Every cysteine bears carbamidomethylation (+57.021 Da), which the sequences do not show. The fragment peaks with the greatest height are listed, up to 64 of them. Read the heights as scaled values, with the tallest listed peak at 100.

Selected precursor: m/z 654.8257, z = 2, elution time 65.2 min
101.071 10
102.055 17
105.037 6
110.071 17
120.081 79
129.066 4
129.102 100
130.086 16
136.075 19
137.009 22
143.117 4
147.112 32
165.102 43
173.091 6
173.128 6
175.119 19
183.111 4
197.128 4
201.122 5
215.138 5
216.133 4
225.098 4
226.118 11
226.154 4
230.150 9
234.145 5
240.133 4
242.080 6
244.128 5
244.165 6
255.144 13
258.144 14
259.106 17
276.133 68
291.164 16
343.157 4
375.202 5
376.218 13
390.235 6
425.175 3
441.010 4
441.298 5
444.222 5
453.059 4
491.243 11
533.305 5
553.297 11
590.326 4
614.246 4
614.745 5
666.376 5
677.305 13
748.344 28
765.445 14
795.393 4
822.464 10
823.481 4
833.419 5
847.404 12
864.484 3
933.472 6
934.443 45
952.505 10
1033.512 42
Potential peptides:
1. FQVSVAADDTQK (prob. 99%)
Molecular formula: C56H89N15O21
Precursor mass error: +0.8 ppm
Intensity explained: 56%
Bond coverage: 7 of 11
Neutral mass: 1307.637 Da
Interpreted peaks:
Q immonium 101.07
F immonium 120.08
y1-H2O 129.10
y1-NH3 130.09
y1 147.11
y2-NH3 258.14
b2-NH3 259.11
b2 276.13
b3 375.20
y3 376.22
b4-H2O 444.22
y4 491.24
y6 677.31
y7 748.34
y9 934.44
y10 1033.51

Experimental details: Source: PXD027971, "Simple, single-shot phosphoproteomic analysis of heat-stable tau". Organisms in this study: Macaca mulatta and Rattus norvegicus. Sample conditions: material: dorsolateral prefrontal cortex; time: 25.3 years of age; age group: aged; extract: heat-stable fraction, total lysate (unenriched). Cleaved with trypsin. Measured on Q Exactive.